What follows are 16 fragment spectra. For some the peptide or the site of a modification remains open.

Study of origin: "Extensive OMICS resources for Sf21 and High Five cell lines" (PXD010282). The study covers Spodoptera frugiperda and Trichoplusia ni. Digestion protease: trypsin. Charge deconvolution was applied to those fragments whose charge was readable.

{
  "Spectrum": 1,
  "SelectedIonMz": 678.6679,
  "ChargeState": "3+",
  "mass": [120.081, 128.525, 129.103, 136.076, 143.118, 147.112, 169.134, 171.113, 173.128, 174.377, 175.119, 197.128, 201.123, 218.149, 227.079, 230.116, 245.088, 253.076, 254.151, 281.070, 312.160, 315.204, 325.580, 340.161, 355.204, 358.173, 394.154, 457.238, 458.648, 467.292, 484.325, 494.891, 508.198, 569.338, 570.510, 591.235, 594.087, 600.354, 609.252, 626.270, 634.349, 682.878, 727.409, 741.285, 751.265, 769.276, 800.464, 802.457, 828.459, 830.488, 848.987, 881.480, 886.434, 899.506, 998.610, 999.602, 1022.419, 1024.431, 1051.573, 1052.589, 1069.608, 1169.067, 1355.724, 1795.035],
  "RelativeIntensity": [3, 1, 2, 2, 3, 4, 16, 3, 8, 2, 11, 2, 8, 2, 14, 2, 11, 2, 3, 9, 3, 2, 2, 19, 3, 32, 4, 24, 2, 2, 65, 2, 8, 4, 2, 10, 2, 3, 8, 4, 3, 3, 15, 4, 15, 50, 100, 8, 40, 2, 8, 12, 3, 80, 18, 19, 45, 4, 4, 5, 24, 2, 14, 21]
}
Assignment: C[Pyro-carbamidomethyl]HLNTC[Carbamidomethyl]PVGIATQDPVLR (0.75)
Peak assignments: 175.12: y1; 484.33: y4; 727.41: y6; 828.46: y7; 1069.61: y10; 281.07: b2; 394.15: b3; 508.20: b4; 609.25: b5; 769.28: b6; 1022.42: b9; 355.20: y6-H2O++; 881.48: y8-H2O; 591.24: b5-H2O; 751.27: b6-H2O; 253.08: a2; 741.29: a6; 143.12: GI-CO internal; 169.13: PV-CO internal; 171.11: GI internal; 197.13: PV internal; 230.12: TQ internal; 254.15: PVG internal

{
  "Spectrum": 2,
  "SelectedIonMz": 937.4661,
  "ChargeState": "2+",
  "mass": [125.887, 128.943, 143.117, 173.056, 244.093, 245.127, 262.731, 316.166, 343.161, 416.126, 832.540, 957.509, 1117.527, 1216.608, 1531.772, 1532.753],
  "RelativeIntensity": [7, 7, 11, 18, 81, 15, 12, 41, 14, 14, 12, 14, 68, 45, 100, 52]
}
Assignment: [Carbamyl]-EAVPFAVC[Carbamidomethyl]GAGQQLEVR (0.40)
Peak assignments: 957.51: y9; 1216.61: y11; 1531.77: y14; 173.06: b1; 244.09: b2; 343.16: b3; 245.13: PF internal; 316.17: PFA internal

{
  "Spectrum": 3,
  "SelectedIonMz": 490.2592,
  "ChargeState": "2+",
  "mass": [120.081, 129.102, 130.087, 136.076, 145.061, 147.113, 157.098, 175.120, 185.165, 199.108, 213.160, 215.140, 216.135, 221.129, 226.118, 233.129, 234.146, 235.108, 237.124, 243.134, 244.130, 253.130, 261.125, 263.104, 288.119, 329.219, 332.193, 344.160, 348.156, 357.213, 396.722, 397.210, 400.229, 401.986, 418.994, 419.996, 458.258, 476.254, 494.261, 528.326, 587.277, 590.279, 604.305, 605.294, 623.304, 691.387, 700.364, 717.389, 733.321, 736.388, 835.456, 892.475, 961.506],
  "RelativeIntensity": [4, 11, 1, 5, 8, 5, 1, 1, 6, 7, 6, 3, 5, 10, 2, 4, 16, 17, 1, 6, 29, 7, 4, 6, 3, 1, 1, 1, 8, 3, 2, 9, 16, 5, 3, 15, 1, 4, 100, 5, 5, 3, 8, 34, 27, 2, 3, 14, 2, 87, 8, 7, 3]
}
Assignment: SGVLEPYSK (0.99)
Peak assignments: 147.11: y1; 234.15: y2; 397.21: y3; 494.26: y4; 623.30: y5; 736.39: y6; 835.46: y7; 892.48: y8; 145.06: b2; 244.13: b3; 357.21: b4; 129.10: y1-H2O; 130.09: y1-NH3; 476.25: y4-H2O; 605.29: y5-H2O; 226.12: b3-H2O; 216.14: a3; 329.22: a4; 157.10: GV internal; 185.17: VL-CO internal; 213.16: VL internal; 215.14: LE-CO internal; 233.13: PY-CO internal; 243.13: LE internal; 261.13: PY internal; 348.16: PYS internal; 136.08: immonium Y

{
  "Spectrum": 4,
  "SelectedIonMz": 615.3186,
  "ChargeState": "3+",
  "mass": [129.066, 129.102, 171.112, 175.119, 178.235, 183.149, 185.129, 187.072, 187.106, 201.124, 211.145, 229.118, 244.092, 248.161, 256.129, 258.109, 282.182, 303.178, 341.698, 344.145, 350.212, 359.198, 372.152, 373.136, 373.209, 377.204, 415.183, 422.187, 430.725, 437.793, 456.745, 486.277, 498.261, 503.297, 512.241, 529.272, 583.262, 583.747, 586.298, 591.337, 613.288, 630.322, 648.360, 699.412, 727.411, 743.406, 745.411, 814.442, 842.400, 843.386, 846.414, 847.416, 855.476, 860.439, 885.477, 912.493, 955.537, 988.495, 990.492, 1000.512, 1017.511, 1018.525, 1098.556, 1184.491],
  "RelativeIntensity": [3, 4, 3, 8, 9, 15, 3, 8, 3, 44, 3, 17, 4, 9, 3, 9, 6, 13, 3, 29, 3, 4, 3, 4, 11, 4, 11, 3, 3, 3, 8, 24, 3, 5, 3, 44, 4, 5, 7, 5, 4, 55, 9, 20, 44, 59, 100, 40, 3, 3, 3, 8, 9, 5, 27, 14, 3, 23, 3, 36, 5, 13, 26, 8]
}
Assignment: TRIDQLQGADPGTLETK isolated at M+1 (0.90)
Peak assignments: 248.16: y2; 377.20: y3; 591.34: y5; 648.36: y6; 745.41: y7; 373.21: y7++; 860.44: y8; 430.73: y8++; 988.50: y10; 529.27: y15+++; 727.41: b6; 855.48: b7; 912.49: b8; 456.75: b8++; 1098.56: b10; 129.10: y1-H2O; 699.41: a6; 244.09: GAD internal; 256.13: PGT internal; 372.15: QGAD internal

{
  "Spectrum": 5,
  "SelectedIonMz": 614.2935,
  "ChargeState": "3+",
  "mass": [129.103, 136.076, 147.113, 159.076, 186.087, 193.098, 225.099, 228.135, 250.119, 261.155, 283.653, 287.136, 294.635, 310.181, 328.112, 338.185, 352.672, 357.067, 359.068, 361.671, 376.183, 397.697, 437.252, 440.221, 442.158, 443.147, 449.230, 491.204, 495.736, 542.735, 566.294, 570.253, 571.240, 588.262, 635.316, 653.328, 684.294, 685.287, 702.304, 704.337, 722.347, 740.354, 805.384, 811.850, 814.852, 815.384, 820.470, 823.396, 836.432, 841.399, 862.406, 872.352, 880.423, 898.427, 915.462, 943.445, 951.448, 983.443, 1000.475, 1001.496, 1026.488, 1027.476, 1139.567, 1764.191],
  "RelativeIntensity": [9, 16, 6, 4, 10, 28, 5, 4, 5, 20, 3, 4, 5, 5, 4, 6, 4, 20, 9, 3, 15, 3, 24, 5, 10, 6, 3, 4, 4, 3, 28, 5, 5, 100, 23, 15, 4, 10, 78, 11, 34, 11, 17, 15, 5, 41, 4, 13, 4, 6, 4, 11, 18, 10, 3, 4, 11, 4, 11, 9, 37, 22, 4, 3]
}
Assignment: HSLVESSTGQINPDN[Deamidated]NK (0.95)
Peak assignments: 147.11: y1; 261.16: y2; 376.18: y3; 491.20: y4; 588.26: y5; 294.64: y5++; 702.30: y6; 815.38: y7; 943.45: y8; 1000.48: y9; 225.10: b2; 338.19: b3; 437.25: b4; 566.29: b5; 283.65: b5++; 653.33: b6; 740.35: b7; 841.40: b8; 898.43: b9; 1026.49: b10; 1139.57: b11; 129.10: y1-H2O; 570.25: y5-H2O; 571.24: y5-NH3; 684.29: y6-H2O; 685.29: y6-NH3; 983.44: y9-NH3; 635.32: b6-H2O; 722.35: b7-H2O; 361.67: b7-H2O++; 823.40: b8-H2O; 880.42: b9-H2O; 159.08: TG internal; 186.09: GQ internal; 228.14: IN internal; 287.14: TGQ internal; 328.11: PDN[Deamidated] internal; 442.16: NPDN[Deamidated] internal

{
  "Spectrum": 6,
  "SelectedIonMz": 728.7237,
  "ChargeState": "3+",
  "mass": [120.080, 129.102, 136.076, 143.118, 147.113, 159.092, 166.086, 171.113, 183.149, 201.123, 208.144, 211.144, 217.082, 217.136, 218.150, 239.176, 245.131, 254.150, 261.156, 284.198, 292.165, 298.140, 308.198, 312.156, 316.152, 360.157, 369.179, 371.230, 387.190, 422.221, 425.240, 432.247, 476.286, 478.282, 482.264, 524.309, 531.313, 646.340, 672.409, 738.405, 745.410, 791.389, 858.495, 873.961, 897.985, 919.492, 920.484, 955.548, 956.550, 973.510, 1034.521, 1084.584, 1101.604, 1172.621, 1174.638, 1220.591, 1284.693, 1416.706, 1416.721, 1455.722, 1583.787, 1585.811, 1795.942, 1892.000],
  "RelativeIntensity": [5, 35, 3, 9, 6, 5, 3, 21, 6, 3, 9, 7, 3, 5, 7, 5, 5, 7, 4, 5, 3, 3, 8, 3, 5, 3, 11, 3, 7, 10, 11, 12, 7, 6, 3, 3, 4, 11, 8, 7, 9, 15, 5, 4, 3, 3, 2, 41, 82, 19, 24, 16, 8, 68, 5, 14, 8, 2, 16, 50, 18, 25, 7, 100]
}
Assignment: YKPPLPAPVWDKPFDAVDK isolated at M+1 (0.99)
Peak assignments: 147.11: y1; 432.25: y4; 791.39: y7; 919.49: y8; 1034.52: y9; 1220.59: y10; 1416.72: y12; 897.99: y16++; 1892.00: y17; 292.17: b2; 745.41: b13++; 129.10: y1-H2O; 387.19: y7-H2O++; 308.20: PPL internal; 360.16: PFD internal; 476.29: PPLPA internal; 120.08: immonium F; 136.08: immonium Y; 159.09: immonium W

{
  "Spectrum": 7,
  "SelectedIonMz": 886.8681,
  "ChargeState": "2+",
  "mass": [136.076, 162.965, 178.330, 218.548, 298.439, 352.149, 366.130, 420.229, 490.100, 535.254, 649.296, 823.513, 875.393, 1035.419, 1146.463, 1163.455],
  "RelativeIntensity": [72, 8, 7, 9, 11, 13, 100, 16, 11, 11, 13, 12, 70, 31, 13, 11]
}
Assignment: SDYLMQC[Carbamidomethyl]PENN[Deamidated]C[Carbamidomethyl]IK (0.90)
Peak assignments: 420.23: y3; 535.25: y4; 649.30: y5; 875.39: y7; 1035.42: y8; 366.13: b3; 1146.46: y9-NH3; 136.08: immonium Y

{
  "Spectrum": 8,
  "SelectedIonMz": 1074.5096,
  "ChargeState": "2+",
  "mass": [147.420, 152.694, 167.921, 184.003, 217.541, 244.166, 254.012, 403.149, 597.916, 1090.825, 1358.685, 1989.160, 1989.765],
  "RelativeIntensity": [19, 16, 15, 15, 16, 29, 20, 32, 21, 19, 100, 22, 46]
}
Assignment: ATDDAESVAEVNQSTVSAQPK isolated at M+1 (0.60)
Peak assignments: 244.17: y2; 1358.69: y13; 403.15: b4

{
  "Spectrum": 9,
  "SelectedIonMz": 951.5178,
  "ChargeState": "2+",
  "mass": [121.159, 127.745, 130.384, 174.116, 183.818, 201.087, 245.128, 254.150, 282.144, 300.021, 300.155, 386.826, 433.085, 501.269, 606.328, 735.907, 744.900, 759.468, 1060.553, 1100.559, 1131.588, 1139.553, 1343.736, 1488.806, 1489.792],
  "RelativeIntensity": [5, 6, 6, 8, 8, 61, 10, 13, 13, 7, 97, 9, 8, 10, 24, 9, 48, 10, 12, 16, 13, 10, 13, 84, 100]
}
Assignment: EAVIPFLADADKELLEK isolated at M+1 (0.90)
Peak assignments: 759.47: y6; 1060.55: y9; 1131.59: y10; 1488.81: y13; 744.90: y13++; 201.09: b2; 300.16: b3; 282.14: b3-H2O; 245.13: PF internal

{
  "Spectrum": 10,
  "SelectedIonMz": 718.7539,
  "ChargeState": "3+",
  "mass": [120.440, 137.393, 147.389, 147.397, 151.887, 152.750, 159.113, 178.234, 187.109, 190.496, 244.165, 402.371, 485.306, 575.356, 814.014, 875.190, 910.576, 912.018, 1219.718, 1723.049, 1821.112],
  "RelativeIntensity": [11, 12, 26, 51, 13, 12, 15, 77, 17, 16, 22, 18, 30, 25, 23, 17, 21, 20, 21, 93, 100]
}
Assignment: no reliable match

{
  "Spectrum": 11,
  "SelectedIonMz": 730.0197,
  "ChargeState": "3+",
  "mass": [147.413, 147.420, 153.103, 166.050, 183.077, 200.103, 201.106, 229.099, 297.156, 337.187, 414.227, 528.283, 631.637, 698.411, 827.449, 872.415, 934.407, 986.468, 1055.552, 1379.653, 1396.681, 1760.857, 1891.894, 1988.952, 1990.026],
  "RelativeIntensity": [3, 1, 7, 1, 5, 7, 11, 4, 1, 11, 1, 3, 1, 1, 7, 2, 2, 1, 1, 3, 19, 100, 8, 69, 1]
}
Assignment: AQPMPD[Dehydrated]GLPEDIDEGRVNPR (0.35)
Peak assignments: 698.41: y6; 827.45: y7; 414.23: y7++; 1055.55: y9; 528.28: y9++; 1396.68: y12; 1760.86: y16; 1891.89: y17; 1988.95: y18; 200.10: b2; 297.16: b3; 1379.65: y12-NH3; 872.42: y16-NH3++; 986.47: y18-NH3++; 183.08: b2-NH3; 201.11: PM-CO internal; 229.10: PM internal

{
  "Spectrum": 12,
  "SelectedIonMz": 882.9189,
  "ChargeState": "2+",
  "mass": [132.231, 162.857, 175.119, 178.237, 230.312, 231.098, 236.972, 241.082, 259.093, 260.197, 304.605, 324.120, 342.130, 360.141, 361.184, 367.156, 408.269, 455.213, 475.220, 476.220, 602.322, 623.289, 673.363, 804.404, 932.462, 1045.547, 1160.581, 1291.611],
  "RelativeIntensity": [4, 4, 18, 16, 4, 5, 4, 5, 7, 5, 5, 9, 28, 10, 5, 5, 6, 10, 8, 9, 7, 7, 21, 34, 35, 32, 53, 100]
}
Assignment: EETIMDLQMAQLADR isolated at M+1 (0.99)
Peak assignments: 175.12: y1; 361.18: y3; 602.32: y5; 673.36: y6; 804.40: y7; 932.46: y8; 1045.55: y9; 1160.58: y10; 1291.61: y11; 259.09: b2; 360.14: b3; 241.08: b2-H2O; 342.13: b3-H2O; 455.21: b4-H2O; 231.10: a2; 475.22: ETIM internal

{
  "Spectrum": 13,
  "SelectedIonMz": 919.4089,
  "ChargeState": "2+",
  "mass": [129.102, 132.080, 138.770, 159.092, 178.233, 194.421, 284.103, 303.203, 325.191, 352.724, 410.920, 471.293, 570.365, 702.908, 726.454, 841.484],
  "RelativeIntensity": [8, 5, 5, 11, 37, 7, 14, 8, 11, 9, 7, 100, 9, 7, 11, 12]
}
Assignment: WNSM[Oxidation]SDMEN[Deamidated]GVVPAGVK (0.80)
Peak assignments: 303.20: y3; 471.29: y5; 570.37: y6; 726.45: y8; 841.48: y9; 129.10: y1-H2O; 284.10: b2-NH3; 325.19: VPAG internal; 159.09: immonium W

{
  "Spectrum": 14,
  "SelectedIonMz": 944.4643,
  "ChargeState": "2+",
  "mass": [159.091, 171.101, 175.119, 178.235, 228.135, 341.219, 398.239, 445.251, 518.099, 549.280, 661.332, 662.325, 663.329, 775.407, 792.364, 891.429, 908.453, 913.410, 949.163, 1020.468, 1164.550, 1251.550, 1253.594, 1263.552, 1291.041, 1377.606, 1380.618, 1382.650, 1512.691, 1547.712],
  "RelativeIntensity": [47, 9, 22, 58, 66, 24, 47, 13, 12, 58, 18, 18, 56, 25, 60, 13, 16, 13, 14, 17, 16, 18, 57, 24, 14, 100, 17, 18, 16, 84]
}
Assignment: [Carbamyl]-ALLGLNNEEVENPNYR (0.85)
Peak assignments: 175.12: y1; 549.28: y4; 663.33: y5; 792.36: y6; 891.43: y7; 1020.47: y8; 1263.55: y10; 1377.61: y11; 1547.71: y13; 228.14: b2; 341.22: b3; 398.24: b4

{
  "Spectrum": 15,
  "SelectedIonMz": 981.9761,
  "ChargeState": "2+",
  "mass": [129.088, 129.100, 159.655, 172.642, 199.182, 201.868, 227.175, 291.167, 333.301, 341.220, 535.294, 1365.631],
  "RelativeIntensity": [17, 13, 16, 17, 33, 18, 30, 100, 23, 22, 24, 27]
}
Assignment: LINAGEGGTEN[Deamidated]GNSIMISGK (0.55); else LINAGEGGTENGN[Deamidated]SIMISGK (0.10)
Peak assignments (top candidate): 291.17: y3; 535.29: y5; 1365.63: y14; 227.18: b2; 341.22: b3; 199.18: a2

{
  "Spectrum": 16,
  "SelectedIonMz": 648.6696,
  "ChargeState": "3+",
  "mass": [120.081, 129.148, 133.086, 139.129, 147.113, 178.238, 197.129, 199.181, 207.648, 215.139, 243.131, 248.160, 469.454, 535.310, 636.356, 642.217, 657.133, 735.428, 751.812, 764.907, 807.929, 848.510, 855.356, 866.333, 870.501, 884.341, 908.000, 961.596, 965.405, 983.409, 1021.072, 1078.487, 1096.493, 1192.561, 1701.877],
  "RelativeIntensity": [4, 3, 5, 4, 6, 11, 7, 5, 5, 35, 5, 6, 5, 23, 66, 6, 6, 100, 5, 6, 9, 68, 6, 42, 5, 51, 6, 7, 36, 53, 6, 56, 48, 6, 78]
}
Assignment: ELSSMAQDVIIVTSSLTK with a sodium ion in place of a proton (+21.982 Da) (unlocalised) (0.90)
Peak assignments: 147.11: y1; 248.16: y2; 535.31: y5; 636.36: y6; 735.43: y7; 848.51: y8; 961.60: y9; 807.93: y15++; 1701.88: y16; 243.13: b2; 884.34: b8; 983.41: b9; 1096.49: b10; 866.33: b8-H2O; 965.41: b9-H2O; 1078.49: b10-H2O; 1192.56: b11-NH3; 215.14: a2